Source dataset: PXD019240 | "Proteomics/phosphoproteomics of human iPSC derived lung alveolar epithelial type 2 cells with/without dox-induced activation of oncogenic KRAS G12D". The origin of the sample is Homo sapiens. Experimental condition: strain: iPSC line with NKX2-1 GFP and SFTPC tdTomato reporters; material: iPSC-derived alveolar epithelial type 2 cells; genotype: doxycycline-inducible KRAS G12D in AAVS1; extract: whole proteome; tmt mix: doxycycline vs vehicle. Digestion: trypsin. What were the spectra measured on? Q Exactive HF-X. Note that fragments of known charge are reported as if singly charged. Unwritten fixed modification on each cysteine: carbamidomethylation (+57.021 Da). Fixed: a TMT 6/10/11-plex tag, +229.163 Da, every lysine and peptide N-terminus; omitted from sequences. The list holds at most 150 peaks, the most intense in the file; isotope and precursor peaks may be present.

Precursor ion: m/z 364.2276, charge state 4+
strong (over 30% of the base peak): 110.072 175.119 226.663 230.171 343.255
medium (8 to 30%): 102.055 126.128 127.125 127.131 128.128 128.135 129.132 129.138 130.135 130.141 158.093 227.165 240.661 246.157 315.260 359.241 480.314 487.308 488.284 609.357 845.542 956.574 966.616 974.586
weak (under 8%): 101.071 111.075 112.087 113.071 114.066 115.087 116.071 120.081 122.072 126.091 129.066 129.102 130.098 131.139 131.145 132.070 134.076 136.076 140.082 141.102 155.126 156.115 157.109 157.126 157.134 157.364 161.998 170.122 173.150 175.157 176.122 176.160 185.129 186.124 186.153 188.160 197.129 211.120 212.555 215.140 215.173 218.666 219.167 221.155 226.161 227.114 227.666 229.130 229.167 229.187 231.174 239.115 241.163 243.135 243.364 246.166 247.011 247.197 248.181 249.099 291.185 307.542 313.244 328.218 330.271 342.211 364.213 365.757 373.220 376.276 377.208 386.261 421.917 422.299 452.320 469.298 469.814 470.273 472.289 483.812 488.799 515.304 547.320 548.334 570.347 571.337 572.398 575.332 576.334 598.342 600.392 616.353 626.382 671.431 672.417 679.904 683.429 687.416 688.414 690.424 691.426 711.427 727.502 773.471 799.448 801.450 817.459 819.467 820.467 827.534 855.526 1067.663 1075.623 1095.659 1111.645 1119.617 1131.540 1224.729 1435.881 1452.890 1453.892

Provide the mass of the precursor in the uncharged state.
Neutral mass = 4 × (m/z − 1.00728) = 1452.881 Da.

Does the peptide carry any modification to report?
None.

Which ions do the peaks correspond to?
imm E	102.06
imm H	110.07
imm H isotope	111.08
imm R-NH3	112.09
reporter	126.13
reporter	127.13
reporter	127.13
reporter	128.13
reporter	128.14
reporter	129.13
reporter	129.14
reporter	130.14
reporter	130.14
reporter	131.14
reporter	131.15
y1-H2O	157.11
int(LA-CO)	157.13
y1-NH3	158.09
y1	175.12
y1 isotope	176.12
int(LA)	185.13
int(EL-CO)	215.14
y2-NH3	229.13
tag ion	230.17
tag ion isotope	231.17
b2 2+	240.66
b2 2+ isotope	241.16
int(EL)	243.14
y2	246.16
a1	315.26
y3-NH3	342.21
b1	343.26
y3	359.24
a2	452.32
int(EK-H2O)	469.30
y4-H2O	470.27
b2	480.31
b4 2+	483.81
int(EK)	487.31
y4	488.28
y7-H2O 2+	547.32
b5 2+	548.33
int(EKE-H2O)	598.34
int(KEL)	600.39
b3	609.36
int(EKE)	616.35
int(KELA)	671.43
y5-H2O	827.53
y5	845.54
y6-H2O	956.57
b4	966.62
y6	974.59
a5	1067.66
b5	1095.66
y7	1111.65
precursor	1453.89

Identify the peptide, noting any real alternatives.
1. LHEKELAR (0.99)

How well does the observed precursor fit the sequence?
Since the calculated m/z is 364.2277, the error works out to -0.4 ppm.

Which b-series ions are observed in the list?
b1, b2, b3, b4 and b5.

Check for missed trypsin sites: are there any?
It contains 1, located after K4.